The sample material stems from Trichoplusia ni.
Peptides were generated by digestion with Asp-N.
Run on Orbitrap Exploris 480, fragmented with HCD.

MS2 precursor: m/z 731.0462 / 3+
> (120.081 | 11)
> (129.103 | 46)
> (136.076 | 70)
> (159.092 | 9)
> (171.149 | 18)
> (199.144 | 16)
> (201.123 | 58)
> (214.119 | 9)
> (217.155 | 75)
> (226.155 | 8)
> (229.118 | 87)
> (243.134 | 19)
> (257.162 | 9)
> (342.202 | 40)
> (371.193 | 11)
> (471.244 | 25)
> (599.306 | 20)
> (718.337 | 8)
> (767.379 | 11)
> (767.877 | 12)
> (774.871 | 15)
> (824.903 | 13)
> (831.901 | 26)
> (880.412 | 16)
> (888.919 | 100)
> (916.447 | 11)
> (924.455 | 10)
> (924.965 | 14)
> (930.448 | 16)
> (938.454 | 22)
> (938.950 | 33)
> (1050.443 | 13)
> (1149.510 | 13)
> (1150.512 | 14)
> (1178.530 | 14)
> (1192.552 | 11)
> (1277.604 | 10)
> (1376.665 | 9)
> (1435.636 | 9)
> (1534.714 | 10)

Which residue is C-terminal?
It is valine (V).

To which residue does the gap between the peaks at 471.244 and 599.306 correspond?
The gap amounts to 128.062; the matching residue is glutamine (Q) at residue mass 128.059.

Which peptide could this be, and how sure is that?
DLLEQKPKESDSYENVVVV - firm, 99%

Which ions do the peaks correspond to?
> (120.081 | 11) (?)
> (129.103 | 46) (?)
> (136.076 | 70) (immonium Y)
> (159.092 | 9) (?)
> (171.149 | 18) (?)
> (199.144 | 16) (y2-H2O)
> (201.123 | 58) (a2)
> (214.119 | 9) (int NV)
> (217.155 | 75) (y2)
> (226.155 | 8) (int KP)
> (229.118 | 87) (b2)
> (243.134 | 19) (int LE)
> (257.162 | 9) (int QK)
> (342.202 | 40) (b3)
> (371.193 | 11) (int LEQ)
> (471.244 | 25) (b4)
> (599.306 | 20) (b5)
> (718.337 | 8) (?)
> (767.379 | 11) (b13 2+)
> (767.877 | 12) (b13 2+ isotope)
> (774.871 | 15) (?)
> (824.903 | 13) (?)
> (831.901 | 26) (b14 2+)
> (880.412 | 16) (b15-NH3 2+)
> (888.919 | 100) (b15 2+)
> (916.447 | 11) (?)
> (924.455 | 10) (?)
> (924.965 | 14) (?)
> (930.448 | 16) (?)
> (938.454 | 22) (b16 2+)
> (938.950 | 33) (b16 2+ isotope)
> (1050.443 | 13) (?)
> (1149.510 | 13) (?)
> (1150.512 | 14) (?)
> (1178.530 | 14) (?)
> (1192.552 | 11) (?)
> (1277.604 | 10) (?)
> (1376.665 | 9) (?)
> (1435.636 | 9) (?)
> (1534.714 | 10) (?)

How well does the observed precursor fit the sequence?
The calculated m/z is 731.0425, so the error is +5.1 ppm.

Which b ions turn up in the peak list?
b2, b3, b4, b5, b13, b14, b15 and b16.

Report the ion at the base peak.
At m/z 888.919: b15 2+, corresponding to the first 15 residues (DLLEQKPKESDSYEN), charge 2+.